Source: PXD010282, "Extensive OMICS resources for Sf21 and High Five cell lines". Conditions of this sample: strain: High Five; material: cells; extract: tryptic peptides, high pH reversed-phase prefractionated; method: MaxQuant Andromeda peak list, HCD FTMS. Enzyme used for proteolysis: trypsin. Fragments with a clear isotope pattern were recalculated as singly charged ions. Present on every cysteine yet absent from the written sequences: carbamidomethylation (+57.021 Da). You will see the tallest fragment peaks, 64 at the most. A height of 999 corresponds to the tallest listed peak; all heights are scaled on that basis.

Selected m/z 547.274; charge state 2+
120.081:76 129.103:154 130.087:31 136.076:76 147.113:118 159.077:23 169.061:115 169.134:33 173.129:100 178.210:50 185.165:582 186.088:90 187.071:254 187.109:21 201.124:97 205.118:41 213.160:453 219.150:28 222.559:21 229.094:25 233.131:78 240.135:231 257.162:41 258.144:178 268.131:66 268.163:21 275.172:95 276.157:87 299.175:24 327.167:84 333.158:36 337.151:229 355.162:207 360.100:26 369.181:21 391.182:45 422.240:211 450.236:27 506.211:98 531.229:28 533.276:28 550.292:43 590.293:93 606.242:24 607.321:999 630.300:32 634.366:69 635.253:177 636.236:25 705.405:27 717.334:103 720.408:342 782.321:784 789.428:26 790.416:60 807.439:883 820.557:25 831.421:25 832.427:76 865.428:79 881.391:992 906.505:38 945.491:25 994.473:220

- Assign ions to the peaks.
  y1+ 147.11; y2+ 276.16; y3+ 391.18; y4+ 506.21; y5+ 635.25; y6+ 782.32; y7+ 881.39; y8+ 994.47; b2+ 213.16; y1-H2O+ 129.10; y1-NH3+ 130.09; y2-H2O+ 258.14; a2+ 185.17; imm F 120.08

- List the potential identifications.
  VLVFEDDEK (confidence 0.99)

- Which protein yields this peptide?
  Origin recognition complex subunit 1 (LOC113503165, A0A7E5WJC7, Trichoplusia ni), residues 314 to 322; number of other genes with the same peptide: 1.

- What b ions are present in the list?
  b2.

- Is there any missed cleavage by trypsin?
  It has none.

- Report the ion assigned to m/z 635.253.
  m/z 635.253 is due to y5+, that is, the last 5 residues (EDDEK), charge 1+.